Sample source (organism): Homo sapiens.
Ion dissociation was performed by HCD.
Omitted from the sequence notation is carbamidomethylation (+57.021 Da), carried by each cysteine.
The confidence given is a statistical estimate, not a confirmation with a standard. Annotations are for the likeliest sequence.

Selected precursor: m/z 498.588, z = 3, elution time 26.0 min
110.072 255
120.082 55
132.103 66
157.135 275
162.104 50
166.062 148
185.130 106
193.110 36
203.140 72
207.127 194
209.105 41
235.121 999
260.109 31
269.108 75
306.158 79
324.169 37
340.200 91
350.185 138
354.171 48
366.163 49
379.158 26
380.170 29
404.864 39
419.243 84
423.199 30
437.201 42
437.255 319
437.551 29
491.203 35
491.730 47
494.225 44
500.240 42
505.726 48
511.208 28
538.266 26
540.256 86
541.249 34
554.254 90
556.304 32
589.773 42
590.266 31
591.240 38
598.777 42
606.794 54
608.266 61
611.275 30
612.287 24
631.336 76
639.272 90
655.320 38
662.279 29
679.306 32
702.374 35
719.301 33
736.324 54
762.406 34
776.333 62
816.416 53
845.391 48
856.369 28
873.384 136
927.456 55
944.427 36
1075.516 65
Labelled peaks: 437.255: y4, 157.135: a2, 110.072: immonium H, 185.130: b2, 340.200: y3, 419.243: b4, 306.158: APH internal, 631.336: y6, 203.140: y2, 132.103: y1, 1075.516: y10, 608.266: PHMQN internal, 927.456: y9-17, 606.794: y11(2+), 816.416: y8, 366.163: PHM internal, 494.225: PHMQ internal, 437.201: APHM internal, 404.864: y11(3+), 655.320: y12(2+), 702.374: y7, 679.306: PHMQNA internal, 380.170: NAGH internal, 538.266: y10(2+)
Suggested sequence: LAPHMQNAGHPHAL (very high)
Molecular formula: C65H100N22O17S
Cleavages seen: 10 of 13
Precursor neutral mass: 1492.742 Da
Order not shown by the fragments: L1-A2, M5-Q6, G9-H10